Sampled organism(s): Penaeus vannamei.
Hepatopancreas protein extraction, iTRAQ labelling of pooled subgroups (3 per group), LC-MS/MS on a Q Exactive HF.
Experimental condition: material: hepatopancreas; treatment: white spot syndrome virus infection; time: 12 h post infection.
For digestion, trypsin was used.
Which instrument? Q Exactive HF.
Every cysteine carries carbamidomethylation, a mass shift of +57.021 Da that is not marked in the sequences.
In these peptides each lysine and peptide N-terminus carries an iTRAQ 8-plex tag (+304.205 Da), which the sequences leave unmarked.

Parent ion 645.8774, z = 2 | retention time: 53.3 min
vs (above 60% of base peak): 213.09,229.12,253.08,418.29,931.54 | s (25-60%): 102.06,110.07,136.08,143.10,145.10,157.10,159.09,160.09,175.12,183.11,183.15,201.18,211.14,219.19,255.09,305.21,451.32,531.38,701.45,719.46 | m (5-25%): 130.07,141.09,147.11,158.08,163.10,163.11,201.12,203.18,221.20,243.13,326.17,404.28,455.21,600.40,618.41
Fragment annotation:
* 418.29 = b1
* 531.38 = b2
* 618.41 = b3
* 719.46 = b4
* 931.54 = b6
* 229.12 = y2-H2O
* 600.40 = b3-H2O
* 701.45 = b4-H2O
* 326.17 = int(PDL)
* 455.21 = int(PDLE)
* 102.06 = E immonium
* 305.21 = whole tag
Top candidate: ILSTPDLEV (high, 99%)
Calculated mass: 1289.7385 Da
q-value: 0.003
Protein match: Coatomer subunit beta (C7M84_009834, A0A3R7PHF2)
Protein positions: 328-336
Organism: Penaeus vannamei
Precursor neutral mass: 1289.740 Da
Termini: one end was not made by the enzyme
Order not shown by the fragments: P5-D6, L7-V9